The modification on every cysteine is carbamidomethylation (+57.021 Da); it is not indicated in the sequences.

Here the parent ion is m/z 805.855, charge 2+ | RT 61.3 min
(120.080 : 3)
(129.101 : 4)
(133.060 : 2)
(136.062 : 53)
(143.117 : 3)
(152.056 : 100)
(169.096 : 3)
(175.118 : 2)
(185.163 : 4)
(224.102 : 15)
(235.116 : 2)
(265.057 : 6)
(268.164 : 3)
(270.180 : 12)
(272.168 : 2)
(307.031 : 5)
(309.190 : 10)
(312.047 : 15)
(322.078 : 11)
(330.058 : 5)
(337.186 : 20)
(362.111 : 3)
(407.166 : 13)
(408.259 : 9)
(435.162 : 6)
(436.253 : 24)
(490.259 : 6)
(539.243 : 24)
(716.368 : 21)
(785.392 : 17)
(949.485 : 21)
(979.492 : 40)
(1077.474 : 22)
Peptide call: S[Phospho]PGLVPPS[Phospho]PEFAPR (99%)
Mods: phosphorylation on S1 and phosphorylation on S8
Monoisotopic mass: 1609.6943 Da
Intensity explained: 51%
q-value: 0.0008
Taxon: Homo sapiens
Observed mass: 1609.695 Da
Order not fixed by the main ion series: S1-P2, P6-S8, P9-A12
Interpreted peaks:
979.492,y9-H3PO4
539.243,y9^2
436.253,b5-H3PO4
1077.474,y9
716.368,y6
337.186,b4-H3PO4
785.392,y7-H3PO4
224.102,b3-H3PO4
407.166,a4
270.180,GLV internal
322.078,b3
435.162,b4
265.057,b2
362.111,PPS[Phospho] internal
120.080,imm(F)
268.164,PGL internal
169.096,AP internal
272.168,y2
175.118,y1

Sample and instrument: Derived from Homo sapiens. Sample conditions: material: cancer cell line. Digested with trypsin. Instrument = Q Exactive Plus.